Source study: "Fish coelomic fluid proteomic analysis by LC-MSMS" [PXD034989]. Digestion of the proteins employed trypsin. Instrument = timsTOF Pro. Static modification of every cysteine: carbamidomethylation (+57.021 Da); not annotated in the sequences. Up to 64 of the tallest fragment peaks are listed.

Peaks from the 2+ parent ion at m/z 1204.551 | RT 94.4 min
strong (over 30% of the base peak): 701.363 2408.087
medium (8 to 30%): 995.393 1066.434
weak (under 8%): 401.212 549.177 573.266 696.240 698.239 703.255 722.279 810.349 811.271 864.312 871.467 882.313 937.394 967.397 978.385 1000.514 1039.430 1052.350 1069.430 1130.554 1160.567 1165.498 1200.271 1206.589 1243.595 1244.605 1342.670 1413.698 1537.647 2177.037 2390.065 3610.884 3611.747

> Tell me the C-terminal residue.
Lysine, K.

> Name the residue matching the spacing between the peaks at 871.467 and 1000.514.
Peak-to-peak difference 129.047; matches glutamate (E), residue mass 129.043.

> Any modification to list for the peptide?
Modifications to report: none.

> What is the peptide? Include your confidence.
CAGMEFDAIAVNEEGIPYFFK, 99%

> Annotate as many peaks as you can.
701.36 (y5), 871.47 (y7), 1000.51 (y8), 1243.60 (y10), 1342.67 (y11), 1413.70 (y12), 2177.04 (y19), 549.18 (b5), 696.24 (b6), 811.27 (b7), 882.31 (b8), 995.39 (b9), 1066.43 (b10), 1165.50 (b11), 967.40 (a9), 2408.09 (parent), 1244.61 (y10 iso1)

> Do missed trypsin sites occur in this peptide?
None.

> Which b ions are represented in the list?
b5, b6, b7, b8, b9, b10 and b11.

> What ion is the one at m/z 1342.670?
Peak m/z 1342.670 -> y11: the last 11 residues (VNEEGIPYFFK), charge 1+.